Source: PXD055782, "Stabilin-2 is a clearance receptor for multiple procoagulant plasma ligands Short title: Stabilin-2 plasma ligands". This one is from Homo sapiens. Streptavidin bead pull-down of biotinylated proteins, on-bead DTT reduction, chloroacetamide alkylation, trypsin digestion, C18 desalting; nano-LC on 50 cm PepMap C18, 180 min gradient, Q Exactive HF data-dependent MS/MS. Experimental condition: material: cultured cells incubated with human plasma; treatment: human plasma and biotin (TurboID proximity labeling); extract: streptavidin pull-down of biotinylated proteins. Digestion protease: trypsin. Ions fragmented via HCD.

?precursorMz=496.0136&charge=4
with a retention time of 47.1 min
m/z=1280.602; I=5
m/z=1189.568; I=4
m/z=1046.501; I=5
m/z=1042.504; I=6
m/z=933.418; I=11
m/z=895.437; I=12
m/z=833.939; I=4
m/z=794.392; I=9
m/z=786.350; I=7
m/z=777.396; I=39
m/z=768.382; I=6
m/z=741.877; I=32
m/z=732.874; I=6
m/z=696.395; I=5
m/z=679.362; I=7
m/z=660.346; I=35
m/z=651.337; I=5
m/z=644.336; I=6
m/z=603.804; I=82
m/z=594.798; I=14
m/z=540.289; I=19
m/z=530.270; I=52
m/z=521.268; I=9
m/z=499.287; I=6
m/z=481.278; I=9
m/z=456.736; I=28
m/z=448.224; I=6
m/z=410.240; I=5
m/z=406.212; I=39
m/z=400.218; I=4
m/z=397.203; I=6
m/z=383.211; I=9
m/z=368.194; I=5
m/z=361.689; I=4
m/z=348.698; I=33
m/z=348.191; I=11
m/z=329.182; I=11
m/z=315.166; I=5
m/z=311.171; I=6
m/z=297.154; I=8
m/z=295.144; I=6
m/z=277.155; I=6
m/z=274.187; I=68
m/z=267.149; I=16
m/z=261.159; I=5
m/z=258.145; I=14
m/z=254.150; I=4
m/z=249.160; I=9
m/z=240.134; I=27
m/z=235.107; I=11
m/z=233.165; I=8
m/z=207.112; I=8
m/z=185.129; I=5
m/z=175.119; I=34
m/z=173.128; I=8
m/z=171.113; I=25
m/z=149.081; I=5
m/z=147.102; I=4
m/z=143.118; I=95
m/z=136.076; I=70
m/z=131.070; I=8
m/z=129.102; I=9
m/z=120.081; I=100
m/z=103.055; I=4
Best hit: AVGSIAYLFFTN(+0.98)RHEVR
How sure: secure
Modified residues: deamidation on N12
Elemental formula: C91H137N25O25
Theoretical neutral mass: 1980.0217 Da
Error: +1.8 ppm
Protein: Low-density lipoprotein receptor (LDLR, P01130)
Residues: 394-410
Residues the ladder does not order: A1-V2, G3-S4, H14-E15
Identified fragments: 120.081 is imm(F) | 143.118 is a2 | 603.804 is y9²⁺ | 136.076 is imm(Y) | 274.187 is y2 | 530.270 is y8²⁺ | 406.212 is y6²⁺ | 777.396 is y12²⁺ | 660.346 is y10²⁺ | 175.119 is y1 | 348.698 is y5²⁺ | 741.877 is y11²⁺ | 456.736 is y7²⁺ | 240.134 is int GSI-H2O | 171.113 is b2 | 540.289 is y4 | 267.149 is int FF-CO | 258.145 is int GSI | 594.798 is y9-H2O²⁺ | 895.437 is y7-NH3 | 329.182 is int GSIA | 235.107 is int AY | 348.191 is int IAY | 249.160 is int YL-CO | 481.278 is b6-H2O | 794.392 is y6-NH3 | 521.268 is y8-H2O²⁺ | 233.165 is int LF-CO | 297.154 is b4-H2O | 207.112 is int AY-CO | 679.362 is y5-NH3 | 499.287 is b6 | 397.203 is y6-H2O²⁺ | 732.874 is y11-H2O²⁺ | 644.336 is b7-H2O | 448.224 is y7-NH3²⁺ | 295.144 is int FF | 277.155 is int YL | 1042.504 is y8-NH3 | 410.240 is b5-H2O | 261.159 is int LF | 696.395 is y5 | 651.337 is y10-H2O²⁺ | 185.129 is int IA | 315.166 is b4 | 1189.568 is y9-NH3 | 833.939 is y13²⁺